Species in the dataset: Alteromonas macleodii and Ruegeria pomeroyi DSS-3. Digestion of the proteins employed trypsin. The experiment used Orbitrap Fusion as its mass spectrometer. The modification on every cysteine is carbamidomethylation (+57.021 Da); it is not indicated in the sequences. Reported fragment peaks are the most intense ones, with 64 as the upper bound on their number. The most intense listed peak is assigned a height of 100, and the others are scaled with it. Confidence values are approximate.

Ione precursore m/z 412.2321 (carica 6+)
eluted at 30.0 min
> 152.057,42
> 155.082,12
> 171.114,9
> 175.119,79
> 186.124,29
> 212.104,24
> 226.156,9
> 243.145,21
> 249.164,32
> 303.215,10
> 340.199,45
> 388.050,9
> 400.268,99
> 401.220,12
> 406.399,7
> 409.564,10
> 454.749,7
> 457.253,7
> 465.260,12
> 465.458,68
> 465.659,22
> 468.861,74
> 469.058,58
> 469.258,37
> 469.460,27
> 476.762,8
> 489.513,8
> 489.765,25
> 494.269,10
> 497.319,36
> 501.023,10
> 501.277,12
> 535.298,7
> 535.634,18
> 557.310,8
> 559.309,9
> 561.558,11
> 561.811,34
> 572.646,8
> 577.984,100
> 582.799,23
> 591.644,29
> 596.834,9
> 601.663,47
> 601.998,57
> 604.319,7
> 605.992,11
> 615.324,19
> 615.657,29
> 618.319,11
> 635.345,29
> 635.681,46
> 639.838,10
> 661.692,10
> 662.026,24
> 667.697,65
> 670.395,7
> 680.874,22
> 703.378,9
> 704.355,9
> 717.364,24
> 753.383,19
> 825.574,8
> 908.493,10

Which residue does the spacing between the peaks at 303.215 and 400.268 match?
The gap is 97.053, which matches proline (P), residue mass 97.053.

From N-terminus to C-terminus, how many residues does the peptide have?
26 amino acid residues.

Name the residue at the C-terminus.
R = arginine.

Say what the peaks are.
175.119 -> y1 | 212.104 -> int PGG | 226.156 -> b2 | 243.145 -> int GGK | 249.164 -> y4++ | 303.215 -> y2 | 340.199 -> b4 | 400.268 -> y3 | 454.749 -> y9++ | 476.762 -> b11++ | 497.319 -> y4 | 535.298 -> y16+++ | 577.984 -> y18+++ | 596.834 -> y12++ | 601.663 -> y19+++ | 601.998 -> y19+++ iso1 | 635.345 -> y20+++ | 635.681 -> y20+++ iso1 | 667.697 -> y21+++ | 680.874 -> y14++ | 908.493 -> y9

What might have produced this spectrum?
KPGGKPTAGASRPAAGRPGGEAPPKR
Confidence: confident, 99%

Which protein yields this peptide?
ATP-dependent RNA helicase, DEAD/DEAH box family (SPO3833, Q5LLT8, Ruegeria pomeroyi), residues 654 to 679.

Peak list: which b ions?
b2, b4 and b11.

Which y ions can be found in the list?
y1, y2, y3, y4, y9, y12, y14, y16, y18, y19, y20 and y21.

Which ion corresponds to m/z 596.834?
Identity of m/z 596.834: y12++ - the last 12 residues (AGRPGGEAPPKR), charge 2+.